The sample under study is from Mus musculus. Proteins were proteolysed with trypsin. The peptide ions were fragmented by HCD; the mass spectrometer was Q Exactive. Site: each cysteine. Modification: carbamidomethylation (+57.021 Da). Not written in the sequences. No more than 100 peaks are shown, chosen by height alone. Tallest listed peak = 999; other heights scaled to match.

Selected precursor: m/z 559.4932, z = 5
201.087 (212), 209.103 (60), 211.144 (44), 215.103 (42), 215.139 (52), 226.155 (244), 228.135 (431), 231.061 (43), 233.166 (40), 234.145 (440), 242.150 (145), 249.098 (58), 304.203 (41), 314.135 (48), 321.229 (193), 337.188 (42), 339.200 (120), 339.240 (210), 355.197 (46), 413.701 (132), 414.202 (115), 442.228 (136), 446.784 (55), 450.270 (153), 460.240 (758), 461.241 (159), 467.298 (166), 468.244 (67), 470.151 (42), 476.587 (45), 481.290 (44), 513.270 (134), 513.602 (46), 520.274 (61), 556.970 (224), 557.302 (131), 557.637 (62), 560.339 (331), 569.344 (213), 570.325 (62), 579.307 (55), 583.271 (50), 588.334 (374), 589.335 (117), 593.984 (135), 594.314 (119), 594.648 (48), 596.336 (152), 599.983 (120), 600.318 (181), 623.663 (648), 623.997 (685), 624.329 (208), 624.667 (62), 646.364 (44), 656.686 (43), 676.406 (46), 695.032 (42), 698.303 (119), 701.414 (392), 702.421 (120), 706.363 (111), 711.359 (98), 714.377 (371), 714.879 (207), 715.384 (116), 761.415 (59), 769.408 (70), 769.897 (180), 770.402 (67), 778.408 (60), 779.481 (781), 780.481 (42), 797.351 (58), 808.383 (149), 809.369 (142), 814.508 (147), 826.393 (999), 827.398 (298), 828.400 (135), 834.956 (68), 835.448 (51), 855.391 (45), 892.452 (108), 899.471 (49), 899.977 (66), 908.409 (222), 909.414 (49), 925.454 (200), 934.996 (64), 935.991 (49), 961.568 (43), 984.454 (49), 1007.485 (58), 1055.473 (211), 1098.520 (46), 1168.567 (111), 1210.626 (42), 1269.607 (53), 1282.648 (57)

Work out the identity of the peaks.
234.145 = y2+ +SK; 460.240 = y4+ +PE; 588.334 = y5+ +K; 701.414 = y6+ +I; 814.508 = y7+ +L; 961.568 = y8+ +F; 481.290 = y8++; 714.377 = y12++; 476.587 = y12+++; 778.408 = y13++ +Q; 834.956 = y14++ +I; 556.970 = y14+++; 899.471 = y15++ +E; 599.983 = y15+++; 934.996 = y16++ +A; 623.663 = y16+++; 656.686 = y17+++ +V; 695.032 = y18+++ +D; 226.155 = b2+ +KP; 339.240 = b3+ +L; 467.298 = b4+ +Q; 596.336 = b5+ +E; 711.359 = b6+ +D; 826.393 = b7+ +D; 413.701 = b7++; 925.454 = b8+ +V; 442.228 = y4-H2O+; 570.325 = y5-H2O+; 769.408 = y13-H2O++; 769.897 = y13-NH3++; 321.229 = b3-H2O+; 450.270 = b4-NH3+; 579.307 = b5-NH3+; 808.383 = b7-H2O+; 809.369 = b7-NH3+; 201.087 = internal AE; 209.103 = internal HA; 211.144 = internal PL; 215.103 = internal DV; 231.061 = internal DD; 242.150 = internal LQ; 314.135 = internal PES; 337.188 = internal KPE-H2O; 339.200 = internal PLQ; 355.197 = internal KPE; 468.244 = internal PLQE; 583.271 = internal PLQED; 698.303 = internal PLQEDD; 414.202 = b7++ 13C; 461.241 = y4+ 13C; 557.302 = y14+++ 13C; 557.637 = y14+++ 13C2; 589.335 = y5+ 13C; 600.318 = y15+++ 13C; 623.997 = y16+++ 13C; 624.329 = y16+++ 13C2; 624.667 = y16+++ 13C3; 702.421 = y6+ 13C; 714.879 = y12++ 13C; 715.384 = y12++ 13C2; 770.402 = y13-NH3++ 13C; 827.398 = b7+ 13C; 828.400 = b7+ 13C2; 899.977 = y15++ 13C

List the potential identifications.
KPLQEDDVAEIQHAEEFLIKPESK
Certainty: 99%

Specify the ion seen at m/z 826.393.
m/z: 826.393 | Ion: b7+ | Description: the first 7 residues (KPLQEDD), charge 1+